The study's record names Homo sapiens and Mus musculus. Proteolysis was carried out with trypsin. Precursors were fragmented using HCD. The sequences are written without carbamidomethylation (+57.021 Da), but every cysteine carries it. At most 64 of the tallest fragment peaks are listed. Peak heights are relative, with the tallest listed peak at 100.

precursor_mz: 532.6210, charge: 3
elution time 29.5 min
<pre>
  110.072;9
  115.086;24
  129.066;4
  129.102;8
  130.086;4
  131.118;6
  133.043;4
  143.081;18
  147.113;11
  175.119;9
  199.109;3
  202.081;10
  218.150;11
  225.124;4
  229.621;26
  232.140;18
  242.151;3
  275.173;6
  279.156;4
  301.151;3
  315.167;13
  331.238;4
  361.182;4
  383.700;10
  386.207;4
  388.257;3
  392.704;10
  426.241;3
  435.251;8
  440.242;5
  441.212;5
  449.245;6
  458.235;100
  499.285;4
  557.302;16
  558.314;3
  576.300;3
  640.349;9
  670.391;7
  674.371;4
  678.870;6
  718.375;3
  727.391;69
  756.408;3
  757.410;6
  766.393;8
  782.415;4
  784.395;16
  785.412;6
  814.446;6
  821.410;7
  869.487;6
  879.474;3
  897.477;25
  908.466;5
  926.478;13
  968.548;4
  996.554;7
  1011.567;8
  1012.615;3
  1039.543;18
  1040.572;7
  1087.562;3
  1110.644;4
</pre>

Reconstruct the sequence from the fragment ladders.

Precursor m/z 532.6210 at 3+ works out to 1594.841 Da neutral mass.

Stepping through the y ions from the C-terminus, beginning from water plus a proton (19.018):
y1 175.119: +156.101 = R
y2 232.140: +57.021 = G
y3 361.182: +129.042 = E
y4 458.235: +97.053 = P
y5 557.302: +99.067 = V
y6 670.391: +113.089 = L/I
y7 757.410: +87.019 = S
y8 814.446: +57.036 = G
Gap between the last y ion and the whole peptide (MH+): 781.40 = a stretch of undetermined residues

b-ion series, N-terminus onward, starting at 1.007 (a proton):
b2 143.081: +142.074 = tentatively A + A
b(n) 782.415: +639.334 = a stretch of undetermined residues
b(n) 926.478: +144.063 = a gap (could be G + S, in either order)
b(n) 1039.543: +113.065 = L/I

These singly charged ions give only part of the sequence: (142.074 Da)(639.334 Da)GSLVPEGR. L stands for leucine or isoleucine, which have the same mass.

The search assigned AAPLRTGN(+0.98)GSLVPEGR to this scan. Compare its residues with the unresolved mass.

AA accounts for the 142.074 gap (calc. 142.074).
PLRTGN(+0.98) accounts for the 639.334 gap (calc. 639.334).
Whole peptide: calculated 1594.843 Da, measured 1594.841.

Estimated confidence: 95%
Fragment assignments: 458.235: y(4), 727.391: y(14)(2+), 229.621: y(4)(2+), 115.086: a(2), 143.081: b(2), 1039.543: b(11), 232.140: y(2), 557.302: y(5), 926.478: b(10), 175.119: y(1), 670.391: y(6), 757.410: y(7), 678.870: y(13)(2+), 814.446: y(8), 908.466: b(10)-18, 441.212: y(4)-17, 782.415: b(8), 361.182: y(3), 279.156: y(5)(2+), 718.375: y(14)-18(2+)